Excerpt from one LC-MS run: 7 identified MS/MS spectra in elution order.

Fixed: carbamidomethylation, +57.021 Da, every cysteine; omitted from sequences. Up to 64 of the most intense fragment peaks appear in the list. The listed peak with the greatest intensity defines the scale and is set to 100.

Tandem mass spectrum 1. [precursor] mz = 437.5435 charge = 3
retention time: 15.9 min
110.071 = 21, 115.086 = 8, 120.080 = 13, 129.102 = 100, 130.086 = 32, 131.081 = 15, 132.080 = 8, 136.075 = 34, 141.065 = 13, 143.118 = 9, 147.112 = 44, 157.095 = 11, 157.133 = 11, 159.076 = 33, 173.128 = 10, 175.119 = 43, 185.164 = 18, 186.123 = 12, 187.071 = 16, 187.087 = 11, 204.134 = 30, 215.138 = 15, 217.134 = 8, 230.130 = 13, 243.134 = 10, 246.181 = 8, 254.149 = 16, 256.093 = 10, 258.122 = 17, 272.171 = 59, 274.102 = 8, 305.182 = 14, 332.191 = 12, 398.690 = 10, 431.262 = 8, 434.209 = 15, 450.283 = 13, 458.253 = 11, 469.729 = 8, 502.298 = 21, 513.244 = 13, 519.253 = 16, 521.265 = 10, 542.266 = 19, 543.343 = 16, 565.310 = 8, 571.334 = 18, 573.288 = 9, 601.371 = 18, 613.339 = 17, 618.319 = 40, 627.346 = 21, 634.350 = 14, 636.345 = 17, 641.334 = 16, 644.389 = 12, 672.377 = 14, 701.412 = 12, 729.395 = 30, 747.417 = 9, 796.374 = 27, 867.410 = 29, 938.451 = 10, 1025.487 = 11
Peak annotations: 175.119: y1 +R; 450.283: y3 +KF; 565.310: y4 +D; 636.345: y5 +A; 796.374: y6 +C; 398.690: y6(2+); 867.410: y7 +A; 434.209: y7(2+); 938.451: y8 +A; 469.729: y8(2+); 1025.487: y9 +S; 513.244: y9(2+); 157.095: b2 +VG; 217.134: y3-NH3(2+); 129.102: a2; 256.093: GES-H2O internal; 274.102: GES internal; 120.080: imm(F)
Proposed peptide: VGESAACADKFR
P(correct): 99%
PTMs: only the fixed ones
Molecular formula: C54H87N17O19S
Precursor neutral mass: 1309.609 Da

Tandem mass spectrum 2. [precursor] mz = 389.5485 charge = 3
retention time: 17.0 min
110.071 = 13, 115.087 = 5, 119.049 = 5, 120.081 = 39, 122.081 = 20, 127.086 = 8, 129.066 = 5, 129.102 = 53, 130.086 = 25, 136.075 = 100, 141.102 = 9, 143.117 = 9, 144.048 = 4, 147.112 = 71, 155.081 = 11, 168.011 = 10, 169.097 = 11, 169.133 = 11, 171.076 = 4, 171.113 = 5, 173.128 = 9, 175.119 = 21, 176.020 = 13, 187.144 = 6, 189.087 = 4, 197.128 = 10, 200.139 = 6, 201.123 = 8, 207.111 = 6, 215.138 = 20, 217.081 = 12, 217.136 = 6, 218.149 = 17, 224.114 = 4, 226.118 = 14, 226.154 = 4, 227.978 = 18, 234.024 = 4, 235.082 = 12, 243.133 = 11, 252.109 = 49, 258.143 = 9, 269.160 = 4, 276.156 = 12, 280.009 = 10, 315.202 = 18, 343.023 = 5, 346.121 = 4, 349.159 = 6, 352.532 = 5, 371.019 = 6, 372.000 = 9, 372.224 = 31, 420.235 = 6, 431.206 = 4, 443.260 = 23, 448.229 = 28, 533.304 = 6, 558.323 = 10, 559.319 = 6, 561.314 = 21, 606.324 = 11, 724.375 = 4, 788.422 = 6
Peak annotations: 147.112: y1 +K; 218.149: y2 +A; 315.202: y3 +P; 372.224: y4 +G; 443.260: y5 +A; 606.324: y6 +Y; 252.109: b2 +NH; 349.159: b3 +P; 448.229: b4 +V; 561.314: b5 +L; 724.375: b6 +Y; 129.102: y1-H2O; 130.086: y1-NH3; 200.139: y2-H2O; 201.123: y2-NH3; 235.082: b2-NH3; 431.206: b4-NH3; 224.114: a2; 420.235: a4; 127.086: GP-CO internal; 129.066: AG internal; 141.102: PA-CO internal; 155.081: GP internal; 169.097: PA internal; 169.133: PV-CO internal; 197.128: PV internal; 226.118: AGP internal; 110.071: imm(H); 136.075: imm(Y)
Proposed peptide: NHPVLYAGPAK
P(correct): 99%
PTMs: none
Molecular formula: C54H83N15O14
Precursor neutral mass: 1165.624 Da

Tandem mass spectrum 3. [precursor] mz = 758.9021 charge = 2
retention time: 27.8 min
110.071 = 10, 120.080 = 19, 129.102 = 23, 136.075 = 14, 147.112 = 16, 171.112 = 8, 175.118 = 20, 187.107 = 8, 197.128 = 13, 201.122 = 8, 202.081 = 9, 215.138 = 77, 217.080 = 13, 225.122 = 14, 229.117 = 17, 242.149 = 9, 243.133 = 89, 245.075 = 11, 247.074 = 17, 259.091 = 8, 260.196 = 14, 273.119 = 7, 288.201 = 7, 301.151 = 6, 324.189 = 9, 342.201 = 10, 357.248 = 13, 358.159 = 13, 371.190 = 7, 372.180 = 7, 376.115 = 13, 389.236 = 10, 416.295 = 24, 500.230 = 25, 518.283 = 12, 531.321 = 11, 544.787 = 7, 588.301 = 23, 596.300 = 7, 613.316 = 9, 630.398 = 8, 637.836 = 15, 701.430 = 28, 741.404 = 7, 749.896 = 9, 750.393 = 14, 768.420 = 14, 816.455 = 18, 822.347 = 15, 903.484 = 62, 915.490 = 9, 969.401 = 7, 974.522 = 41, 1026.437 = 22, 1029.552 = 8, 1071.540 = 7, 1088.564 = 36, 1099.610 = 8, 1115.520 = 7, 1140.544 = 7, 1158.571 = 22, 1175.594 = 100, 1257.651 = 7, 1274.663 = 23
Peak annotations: 175.118: y1 +R; 288.201: y2 +L; 416.295: y3 +K; 531.321: y4 +D; 701.430: y6 +AV; 816.455: y7 +D; 903.484: y8 +S; 974.522: y9 +A; 1088.564: y10 +N; 544.787: y10(2+); 1175.594: y11 +S; 588.301: y11(2+); 1274.663: y12 +V; 637.836: y12(2+); 243.133: b2 +EL; 342.201: b3 +V; 1071.540: y10-NH3; 1158.571: y11-NH3; 225.122: b2-H2O; 324.189: b3-H2O; 596.300: b6-H2O; 215.138: a2; 749.896: p-H2O(2+); 171.112: AV internal; 187.107: VS internal; 202.081: SN internal; 273.119: SNA internal; 301.151: VSN internal; 750.393: p-H2O(2+)+i
Proposed peptide: ELVSNASDAVDKLR
P(correct): 99%
PTMs: none
Molecular formula: C63H109N19O24
Precursor neutral mass: 1515.790 Da

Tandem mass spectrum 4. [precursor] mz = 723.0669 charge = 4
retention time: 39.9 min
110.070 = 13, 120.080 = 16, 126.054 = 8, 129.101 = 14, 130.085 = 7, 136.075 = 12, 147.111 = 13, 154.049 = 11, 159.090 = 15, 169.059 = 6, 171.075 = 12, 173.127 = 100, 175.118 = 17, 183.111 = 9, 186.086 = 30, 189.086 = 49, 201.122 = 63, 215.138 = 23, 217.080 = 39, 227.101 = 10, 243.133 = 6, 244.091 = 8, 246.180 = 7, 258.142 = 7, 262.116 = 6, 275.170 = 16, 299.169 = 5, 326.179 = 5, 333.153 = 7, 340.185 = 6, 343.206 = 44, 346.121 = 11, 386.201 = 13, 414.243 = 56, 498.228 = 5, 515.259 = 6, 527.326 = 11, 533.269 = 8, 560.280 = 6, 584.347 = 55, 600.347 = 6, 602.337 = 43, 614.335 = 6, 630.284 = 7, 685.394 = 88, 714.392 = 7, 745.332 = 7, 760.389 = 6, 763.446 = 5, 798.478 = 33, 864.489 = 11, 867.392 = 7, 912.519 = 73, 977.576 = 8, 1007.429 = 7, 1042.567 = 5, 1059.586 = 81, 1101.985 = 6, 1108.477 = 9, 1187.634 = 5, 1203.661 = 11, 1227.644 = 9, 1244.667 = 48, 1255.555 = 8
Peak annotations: 147.111: y1 +K; 246.180: y2 +V; 600.347: y5 +PAW; 760.389: y6 +C; 1007.429: y8 +SC; 1108.477: y9 +T; 1255.555: y10 +F; 745.332: y12(2+) +PH; 867.392: y14(2+) +PF; 217.080: b2 +SE; 346.121: b3 +E; 129.101: y1-H2O; 130.085: y1-NH3; 189.086: a2; 110.070: imm(H); 120.080: imm(F); 159.090: imm(W)
Proposed peptide: SEEVNEMAEHPFPHFTSCCPAWVK
P(correct): 90%
PTMs: only the fixed ones
Molecular formula: C127H181N33O39S3
Precursor neutral mass: 2888.238 Da
Another precursor seems to contribute: SIGQFNLTGIAPAR (2+), giving 175.118: y1; 201.122: b2; 258.142: b3; 343.206: y3; 386.201: b4; 414.243: y4; 527.326: y5; 533.269: b5; 584.347: y6; 685.394: y7; 798.478: y8; 912.519: y9; 1059.586: y10; 1244.667: y12

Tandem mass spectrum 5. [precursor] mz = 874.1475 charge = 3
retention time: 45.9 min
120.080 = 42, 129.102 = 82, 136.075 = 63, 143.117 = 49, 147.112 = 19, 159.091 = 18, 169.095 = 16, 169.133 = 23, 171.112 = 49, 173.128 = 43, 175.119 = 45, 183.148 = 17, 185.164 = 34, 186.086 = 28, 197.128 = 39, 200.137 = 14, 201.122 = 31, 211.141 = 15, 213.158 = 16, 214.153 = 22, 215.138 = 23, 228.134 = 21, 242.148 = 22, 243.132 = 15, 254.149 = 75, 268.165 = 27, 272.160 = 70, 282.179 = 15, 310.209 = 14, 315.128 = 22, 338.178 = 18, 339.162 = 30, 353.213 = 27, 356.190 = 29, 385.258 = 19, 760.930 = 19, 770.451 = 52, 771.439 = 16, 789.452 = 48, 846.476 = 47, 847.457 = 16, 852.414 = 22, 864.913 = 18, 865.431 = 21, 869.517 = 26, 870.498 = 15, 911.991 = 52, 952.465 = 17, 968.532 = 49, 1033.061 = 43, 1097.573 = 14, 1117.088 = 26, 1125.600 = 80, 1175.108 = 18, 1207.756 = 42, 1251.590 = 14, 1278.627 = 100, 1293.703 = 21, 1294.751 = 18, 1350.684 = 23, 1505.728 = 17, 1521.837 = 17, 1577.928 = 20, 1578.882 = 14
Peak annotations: 175.119: y1 +R; 385.258: y3 +PL; 770.451: y7; 869.517: y8 +V; 1207.756: y11 +PIK; 760.930: y14(2+) +PES; 1577.928: y15 +G; 789.452: y15(2+); 846.476: y16(2+) +N; 911.991: y17(2+) +M; 968.532: y18(2+) +I; 1033.061: y19(2+) +E; 1125.600: y21(2+) +GQ; 171.112: b2 +GL; 272.160: b3 +T; 1117.088: y21-NH3(2+); 254.149: b3-H2O; 353.213: b4-H2O; 143.117: a2; 173.128: TV-CO internal; 183.148: PI-CO internal; 186.086: GQ internal; 197.128: LT-H2O internal; 201.122: TV internal; 211.141: PI internal; 215.138: LT internal; 243.132: EI internal; 315.128: GQE internal
Proposed peptide: GLTVGQEIMNGPESPIKVGNTLPLR
P(correct): 99%
PTMs: none
Molecular formula: C114H194N32O36S
Precursor neutral mass: 2619.421 Da

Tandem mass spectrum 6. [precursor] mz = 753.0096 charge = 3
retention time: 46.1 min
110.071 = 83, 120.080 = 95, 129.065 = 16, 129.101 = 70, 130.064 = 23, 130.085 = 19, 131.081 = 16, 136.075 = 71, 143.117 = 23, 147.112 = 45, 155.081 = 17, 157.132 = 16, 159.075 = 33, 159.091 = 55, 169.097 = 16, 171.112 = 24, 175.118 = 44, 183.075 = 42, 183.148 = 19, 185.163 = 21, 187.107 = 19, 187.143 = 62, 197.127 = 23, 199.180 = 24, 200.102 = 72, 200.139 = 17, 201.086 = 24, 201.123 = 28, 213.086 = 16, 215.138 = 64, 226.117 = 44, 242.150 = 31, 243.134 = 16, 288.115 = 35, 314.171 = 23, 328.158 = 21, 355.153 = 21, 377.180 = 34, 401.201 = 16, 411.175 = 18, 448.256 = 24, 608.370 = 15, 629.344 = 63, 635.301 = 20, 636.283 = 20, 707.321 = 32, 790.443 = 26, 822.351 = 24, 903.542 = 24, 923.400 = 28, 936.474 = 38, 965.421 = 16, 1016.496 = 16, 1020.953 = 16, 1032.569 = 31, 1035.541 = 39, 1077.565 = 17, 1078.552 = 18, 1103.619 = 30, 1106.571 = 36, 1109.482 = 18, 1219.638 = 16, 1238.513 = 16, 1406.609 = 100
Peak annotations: 175.118: y1 +R; 636.283: y5; 707.321: y6 +A; 822.351: y7 +D; 923.400: y8 +T; 1109.482: y9 +W; 1238.513: y10 +E; 1406.609: y12 +PA; 965.421: y16(2+); 200.102: b2 +AQ; 328.158: b3 +Q; 1020.953: y17-NH3(2+); 183.075: b2-NH3; 288.115: TDA internal; 411.175: SWH internal; 110.071: imm(H); 159.091: imm(W)
Proposed peptide: AQQLSWHPAEWTDASGWMR
P(correct): 99%
PTMs: none
Molecular formula: C101H141N29O29S
Precursor neutral mass: 2256.007 Da

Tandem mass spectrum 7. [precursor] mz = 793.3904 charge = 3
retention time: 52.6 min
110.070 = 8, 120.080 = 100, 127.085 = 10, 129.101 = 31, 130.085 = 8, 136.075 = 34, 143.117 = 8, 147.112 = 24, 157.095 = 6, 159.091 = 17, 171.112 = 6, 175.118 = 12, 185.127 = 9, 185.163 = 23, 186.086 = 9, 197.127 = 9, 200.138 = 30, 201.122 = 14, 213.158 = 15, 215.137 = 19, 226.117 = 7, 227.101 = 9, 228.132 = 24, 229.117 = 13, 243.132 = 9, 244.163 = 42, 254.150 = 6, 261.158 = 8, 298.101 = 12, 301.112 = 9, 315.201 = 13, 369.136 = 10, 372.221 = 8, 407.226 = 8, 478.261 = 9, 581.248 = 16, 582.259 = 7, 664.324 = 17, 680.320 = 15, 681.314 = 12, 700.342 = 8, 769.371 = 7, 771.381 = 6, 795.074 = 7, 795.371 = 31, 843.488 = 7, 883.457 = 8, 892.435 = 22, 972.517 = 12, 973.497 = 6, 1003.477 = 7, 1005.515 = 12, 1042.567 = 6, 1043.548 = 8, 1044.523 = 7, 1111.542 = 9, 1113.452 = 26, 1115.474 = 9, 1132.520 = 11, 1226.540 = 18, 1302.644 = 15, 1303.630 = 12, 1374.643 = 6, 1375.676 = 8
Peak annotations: 147.112: y1 +K; 244.163: y2 +P; 315.201: y3 +A; 478.261: y4 +Y; 664.324: y6 +AD; 892.435: y8 +VE; 1005.515: y9 +L; 298.101: b3 +[Gln->pyro-Glu]-QAD; 369.136: b4 +A; 1113.452: b11; 1226.540: b12 +L; 129.101: y1-H2O; 130.085: y1-NH3; 120.080: imm(F); 136.075: imm(Y)
Proposed peptide: [Gln->pyro-Glu]-QADASADDKIDLFLVEADYAPK
P(correct): 90%
PTMs: cyclisation to pyroglutamate on the N-terminus
Molecular formula: C106H160N24O38
Precursor neutral mass: 2377.149 Da

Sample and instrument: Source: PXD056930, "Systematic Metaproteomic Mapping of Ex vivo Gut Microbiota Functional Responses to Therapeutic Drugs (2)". Experimental condition: organism: human gut metagenome; material: feces (ex vivo cultured gut microbiota). Proteins were digested with trypsin. Instrument: Orbitrap Exploris 480; fragmentation: HCD.